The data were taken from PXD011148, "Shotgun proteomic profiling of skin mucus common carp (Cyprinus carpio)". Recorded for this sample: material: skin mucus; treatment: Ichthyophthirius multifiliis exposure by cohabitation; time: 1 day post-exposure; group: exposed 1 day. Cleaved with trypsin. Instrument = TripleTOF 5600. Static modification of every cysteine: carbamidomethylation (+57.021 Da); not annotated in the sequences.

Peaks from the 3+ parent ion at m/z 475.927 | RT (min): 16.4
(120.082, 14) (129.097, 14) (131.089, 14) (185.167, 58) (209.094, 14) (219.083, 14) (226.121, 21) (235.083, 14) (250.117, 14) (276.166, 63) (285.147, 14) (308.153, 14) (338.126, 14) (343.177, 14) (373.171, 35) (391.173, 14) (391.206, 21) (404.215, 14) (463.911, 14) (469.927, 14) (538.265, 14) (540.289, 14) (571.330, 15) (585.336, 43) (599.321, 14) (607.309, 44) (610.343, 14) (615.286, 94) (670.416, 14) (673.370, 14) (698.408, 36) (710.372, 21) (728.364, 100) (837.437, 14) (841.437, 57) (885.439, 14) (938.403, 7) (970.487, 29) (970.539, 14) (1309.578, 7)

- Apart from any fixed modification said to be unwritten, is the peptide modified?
  No, none.

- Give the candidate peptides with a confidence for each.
  #1 LVDKEIISHDTR - 99%

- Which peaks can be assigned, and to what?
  {"185.167": "a2", "276.166": "y2", "373.171": "int DKE", "469.927": "p-H2O^3+", "585.336": "b5", "607.309": "y10^2+", "615.286": "y5", "670.416": "a6", "698.408": "b6", "728.364": "y6", "841.437": "y7", "970.487": "y8"}

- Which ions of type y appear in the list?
  y2, y5, y6, y7, y8 and y10.

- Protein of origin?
  NADH-cytochrome b5 reductase (A0A8C2EYS6), residues 79 to 90; number of other genes with the same peptide: 20.